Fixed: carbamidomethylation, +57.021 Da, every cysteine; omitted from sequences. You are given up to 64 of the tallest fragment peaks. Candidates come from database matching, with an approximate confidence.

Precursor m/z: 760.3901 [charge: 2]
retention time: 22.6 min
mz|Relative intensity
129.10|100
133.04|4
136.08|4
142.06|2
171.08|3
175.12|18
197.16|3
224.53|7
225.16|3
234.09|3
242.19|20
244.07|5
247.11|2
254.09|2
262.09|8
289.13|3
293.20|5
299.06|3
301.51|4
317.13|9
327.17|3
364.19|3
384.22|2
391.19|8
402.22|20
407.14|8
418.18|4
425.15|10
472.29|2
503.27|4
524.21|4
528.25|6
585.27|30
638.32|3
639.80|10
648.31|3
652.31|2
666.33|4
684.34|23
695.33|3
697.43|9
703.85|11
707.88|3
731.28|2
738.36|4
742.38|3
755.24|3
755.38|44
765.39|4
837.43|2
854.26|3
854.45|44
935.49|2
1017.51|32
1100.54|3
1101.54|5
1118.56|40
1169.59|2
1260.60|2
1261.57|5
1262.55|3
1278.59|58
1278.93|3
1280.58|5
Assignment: LKCTYVAVGHSER
How sure: confident
Molecular formula: C65H106N20O20S
Mass error: +2.9 ppm
Cleavages seen: 11 of 12
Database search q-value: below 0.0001
From protein: Triosephosphate isomerase (tpiA, A0ABY6I3E8)
Location: 92-104
Neutral mass: 1518.766 Da
Peak labels:
| m/z | ion |
|---|---|
| 175.12 | y1 |
| 391.19 | y3 |
| 528.25 | y4 |
| 585.27 | y5 |
| 684.34 | y6 |
| 755.38 | y7 |
| 854.45 | y8 |
| 1017.51 | y9 |
| 1118.56 | y10 |
| 1278.59 | y11 |
| 639.80 | y11++ |
| 703.85 | y12++ |
| 242.19 | b2 |
| 402.22 | b3 |
| 503.27 | b4 |
| 666.33 | b5 |
| 765.39 | b6 |
| 935.49 | b8 |
| 738.36 | y7-NH3 |
| 1100.54 | y10-H2O |
| 1101.54 | y10-NH3 |
| 1261.57 | y11-NH3 |
| 695.33 | y12-NH3++ |
| 225.16 | b2-NH3 |
| 648.31 | b5-H2O |
| 234.09 | internal-CT-CO |
| 244.07 | internal-CT-H2O |
| 262.09 | internal-CT |
| 289.13 | internal-KC |
| 364.19 | internal-TYV |
| 407.14 | internal-CTY-H2O |
| 425.15 | internal-CTY |
| 524.21 | internal-CTYV |
| 133.04 | immonium C(cam) |
| 136.08 | immonium Y |

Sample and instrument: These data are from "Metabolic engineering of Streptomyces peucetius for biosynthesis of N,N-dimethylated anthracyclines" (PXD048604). The sample comes from Streptomyces peucetius subsp. caesius. The proteins underwent trypsin digestion. Instrument used: Q Exactive HF. Fragmentation used: HCD.